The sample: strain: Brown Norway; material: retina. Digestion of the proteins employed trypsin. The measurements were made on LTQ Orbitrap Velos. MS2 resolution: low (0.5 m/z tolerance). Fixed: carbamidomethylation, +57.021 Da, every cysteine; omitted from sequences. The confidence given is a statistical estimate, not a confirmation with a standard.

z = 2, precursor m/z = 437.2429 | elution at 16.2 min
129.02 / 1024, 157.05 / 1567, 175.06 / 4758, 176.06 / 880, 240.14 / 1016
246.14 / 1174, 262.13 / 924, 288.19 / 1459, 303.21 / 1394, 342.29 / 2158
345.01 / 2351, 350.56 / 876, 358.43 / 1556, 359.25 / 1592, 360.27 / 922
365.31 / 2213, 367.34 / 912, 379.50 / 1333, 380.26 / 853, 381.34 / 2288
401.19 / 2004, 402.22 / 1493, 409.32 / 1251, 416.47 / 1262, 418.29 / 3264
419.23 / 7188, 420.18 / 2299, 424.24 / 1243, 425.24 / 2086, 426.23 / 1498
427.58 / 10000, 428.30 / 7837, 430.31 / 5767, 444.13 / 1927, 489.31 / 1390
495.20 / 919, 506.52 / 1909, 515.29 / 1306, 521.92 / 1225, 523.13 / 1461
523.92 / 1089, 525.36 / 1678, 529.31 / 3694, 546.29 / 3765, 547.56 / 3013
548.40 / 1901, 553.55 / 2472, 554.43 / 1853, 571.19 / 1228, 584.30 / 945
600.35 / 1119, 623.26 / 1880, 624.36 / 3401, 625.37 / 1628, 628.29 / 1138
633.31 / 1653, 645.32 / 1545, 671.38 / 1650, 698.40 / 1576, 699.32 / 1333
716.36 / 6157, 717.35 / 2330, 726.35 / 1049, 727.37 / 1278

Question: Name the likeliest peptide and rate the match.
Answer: SDAAVAIAR 0.99

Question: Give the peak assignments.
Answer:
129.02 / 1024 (unassigned), 157.05 / 1567 (y1-H2O), 175.06 / 4758 (y1 or a2), 176.06 / 880 (unassigned), 240.14 / 1016 (unassigned)
246.14 / 1174 (y2), 262.13 / 924 (unassigned), 288.19 / 1459 (unassigned), 303.21 / 1394 (unassigned), 342.29 / 2158 (unassigned)
345.01 / 2351 (b4), 350.56 / 876 (unassigned), 358.43 / 1556 (unassigned), 359.25 / 1592 (y3), 360.27 / 922 (unassigned)
365.31 / 2213 (unassigned), 367.34 / 912 (unassigned), 379.50 / 1333 (unassigned), 380.26 / 853 (unassigned), 381.34 / 2288 (unassigned)
401.19 / 2004 (unassigned), 402.22 / 1493 (unassigned), 409.32 / 1251 (unassigned), 416.47 / 1262 (unassigned), 418.29 / 3264 (unassigned)
419.23 / 7188 (unassigned), 420.18 / 2299 (unassigned), 424.24 / 1243 (unassigned), 425.24 / 2086 (unassigned), 426.23 / 1498 (unassigned)
427.58 / 10000 (unassigned), 428.30 / 7837 (parent-H2O^2), 430.31 / 5767 (y4), 444.13 / 1927 (b5), 489.31 / 1390 (unassigned)
495.20 / 919 (unassigned), 506.52 / 1909 (unassigned), 515.29 / 1306 (b6), 521.92 / 1225 (unassigned), 523.13 / 1461 (unassigned)
523.92 / 1089 (unassigned), 525.36 / 1678 (unassigned), 529.31 / 3694 (y5), 546.29 / 3765 (unassigned), 547.56 / 3013 (unassigned)
548.40 / 1901 (unassigned), 553.55 / 2472 (unassigned), 554.43 / 1853 (unassigned), 571.19 / 1228 (unassigned), 584.30 / 945 (unassigned)
600.35 / 1119 (y6), 623.26 / 1880 (unassigned), 624.36 / 3401 (unassigned), 625.37 / 1628 (unassigned), 628.29 / 1138 (b7)
633.31 / 1653 (unassigned), 645.32 / 1545 (unassigned), 671.38 / 1650 (y7), 698.40 / 1576 (unassigned), 699.32 / 1333 (unassigned)
716.36 / 6157 (unassigned), 717.35 / 2330 (unassigned), 726.35 / 1049 (unassigned), 727.37 / 1278 (unassigned)

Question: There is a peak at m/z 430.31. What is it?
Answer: Identity of m/z 430.31: y4 - the last 4 residues (AIAR), charge 1+.